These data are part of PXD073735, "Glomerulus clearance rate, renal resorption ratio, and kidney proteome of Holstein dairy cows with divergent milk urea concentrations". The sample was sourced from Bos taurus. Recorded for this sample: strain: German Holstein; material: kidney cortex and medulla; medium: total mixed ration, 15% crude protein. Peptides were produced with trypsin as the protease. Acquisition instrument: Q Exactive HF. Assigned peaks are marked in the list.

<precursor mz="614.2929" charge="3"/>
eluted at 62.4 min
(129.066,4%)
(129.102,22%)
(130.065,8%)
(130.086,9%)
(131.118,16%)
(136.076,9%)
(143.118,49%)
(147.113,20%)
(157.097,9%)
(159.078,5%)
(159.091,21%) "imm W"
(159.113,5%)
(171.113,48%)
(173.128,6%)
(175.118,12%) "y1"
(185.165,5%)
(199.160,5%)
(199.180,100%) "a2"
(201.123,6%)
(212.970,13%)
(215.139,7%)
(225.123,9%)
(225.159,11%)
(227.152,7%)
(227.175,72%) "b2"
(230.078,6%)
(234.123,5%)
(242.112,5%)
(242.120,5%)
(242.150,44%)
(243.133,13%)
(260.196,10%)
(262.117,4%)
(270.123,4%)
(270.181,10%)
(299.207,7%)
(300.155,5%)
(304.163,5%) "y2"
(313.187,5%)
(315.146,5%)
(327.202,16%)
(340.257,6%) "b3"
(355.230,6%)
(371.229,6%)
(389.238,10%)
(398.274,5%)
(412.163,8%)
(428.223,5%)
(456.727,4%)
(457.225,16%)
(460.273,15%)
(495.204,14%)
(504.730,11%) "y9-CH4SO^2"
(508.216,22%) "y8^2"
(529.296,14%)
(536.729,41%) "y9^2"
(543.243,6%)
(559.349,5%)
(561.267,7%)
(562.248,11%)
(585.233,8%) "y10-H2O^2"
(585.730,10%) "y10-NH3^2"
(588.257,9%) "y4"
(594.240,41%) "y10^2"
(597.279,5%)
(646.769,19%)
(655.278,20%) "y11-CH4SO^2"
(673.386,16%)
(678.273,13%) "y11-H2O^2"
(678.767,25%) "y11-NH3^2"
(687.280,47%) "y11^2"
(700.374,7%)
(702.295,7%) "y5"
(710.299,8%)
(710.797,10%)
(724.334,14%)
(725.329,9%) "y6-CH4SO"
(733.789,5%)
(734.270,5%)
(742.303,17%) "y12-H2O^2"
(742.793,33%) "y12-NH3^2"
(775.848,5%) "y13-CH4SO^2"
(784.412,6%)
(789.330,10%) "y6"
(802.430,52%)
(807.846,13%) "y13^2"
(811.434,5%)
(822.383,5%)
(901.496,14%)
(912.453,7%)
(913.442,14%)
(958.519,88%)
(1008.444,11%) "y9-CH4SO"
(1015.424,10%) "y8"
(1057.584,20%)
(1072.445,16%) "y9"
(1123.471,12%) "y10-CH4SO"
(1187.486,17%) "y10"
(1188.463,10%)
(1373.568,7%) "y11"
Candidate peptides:
  LIIQWN[Deamidated]GPESNHM[Oxidation]ER, good, 95%
PTMs: deamidation on N6 and oxidation on M13
Molecular formula: C79H121N23O26S
Calculated monoisotopic mass: 1839.8574 Da
Precursor mass error: -0.3 ppm
Share of listed intensity explained: 42%
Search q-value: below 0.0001
Source protein: Villin-1 (VIL1, Q3SZP7)
Residues: 173-187
Species: Bos taurus
Observed mass: 1839.857 Da